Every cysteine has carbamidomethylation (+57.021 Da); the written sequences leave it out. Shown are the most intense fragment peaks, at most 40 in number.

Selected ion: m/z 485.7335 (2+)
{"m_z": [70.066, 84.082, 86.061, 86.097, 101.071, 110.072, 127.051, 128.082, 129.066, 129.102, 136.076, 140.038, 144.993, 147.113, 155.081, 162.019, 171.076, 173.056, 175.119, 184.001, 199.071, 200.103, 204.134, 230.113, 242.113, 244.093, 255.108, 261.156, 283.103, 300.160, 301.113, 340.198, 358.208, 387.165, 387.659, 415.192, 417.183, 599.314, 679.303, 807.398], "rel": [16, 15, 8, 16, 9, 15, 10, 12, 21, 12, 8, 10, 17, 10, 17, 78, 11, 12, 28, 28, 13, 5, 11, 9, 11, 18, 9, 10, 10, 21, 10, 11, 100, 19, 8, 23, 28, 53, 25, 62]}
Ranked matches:
#1 GDAGAP(ox)GAPGGK (prob. 70%)
#2 other (prob. 30%)
Measured neutral mass: 969.452 Da
Ions assigned:
- 70.066: imm P
- 84.082: imm K-17
- 129.102: y1-18
- 147.113: y1
- 173.056: b2
- 200.103: int AGA
- 204.134: y2
- 242.113: int GAP(ox)
- 244.093: b3
- 261.156: y3
- 283.103: b4-18
- 300.160: y7^2
- 301.113: b4
- 340.198: y4-18
- 358.208: y4
- 599.314: y7

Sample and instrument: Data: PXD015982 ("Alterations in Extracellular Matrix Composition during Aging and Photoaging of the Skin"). The sample derives from Homo sapiens. The sample: material: skin, hip. Proteins were cut into peptides with trypsin. Spectra were acquired on LTQ Orbitrap Velos.